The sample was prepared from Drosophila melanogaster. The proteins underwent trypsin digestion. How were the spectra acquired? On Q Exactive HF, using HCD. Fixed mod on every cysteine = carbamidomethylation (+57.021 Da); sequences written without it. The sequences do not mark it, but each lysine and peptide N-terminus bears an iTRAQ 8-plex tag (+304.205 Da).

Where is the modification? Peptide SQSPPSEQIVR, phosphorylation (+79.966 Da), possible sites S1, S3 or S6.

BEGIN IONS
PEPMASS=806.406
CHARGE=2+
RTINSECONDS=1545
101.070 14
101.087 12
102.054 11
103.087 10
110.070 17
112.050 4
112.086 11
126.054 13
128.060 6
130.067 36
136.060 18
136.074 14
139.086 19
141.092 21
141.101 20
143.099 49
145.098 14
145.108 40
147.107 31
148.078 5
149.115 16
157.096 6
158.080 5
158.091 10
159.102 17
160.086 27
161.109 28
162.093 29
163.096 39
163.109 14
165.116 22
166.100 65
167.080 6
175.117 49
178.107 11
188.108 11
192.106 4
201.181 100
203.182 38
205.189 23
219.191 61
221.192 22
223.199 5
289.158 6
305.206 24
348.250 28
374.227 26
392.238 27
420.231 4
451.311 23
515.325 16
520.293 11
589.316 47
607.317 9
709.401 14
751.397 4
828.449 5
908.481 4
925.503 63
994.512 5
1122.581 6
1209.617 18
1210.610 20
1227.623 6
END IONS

b1 at 392.238 and b2 at 520.293: consistent with S3, not with S1. The ion evidence from y7 at 828.449 and y8 at 925.503 matches a modified S3 and not a modification on S6. SQS(ph)PPSEQIVR, modified at S3.

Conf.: confident
Peak identities: y8 925.503; y1 175.117; b3-H3PO4 589.316; b1 392.238; y4 515.325; immonium Q 101.070; b2 520.293; immonium E 102.054; immonium R-NH3 112.086; y1-NH3 158.091; y10-H3PO4 1122.581; y7 828.449; y9-H3PO4 994.512; y8-NH3 908.481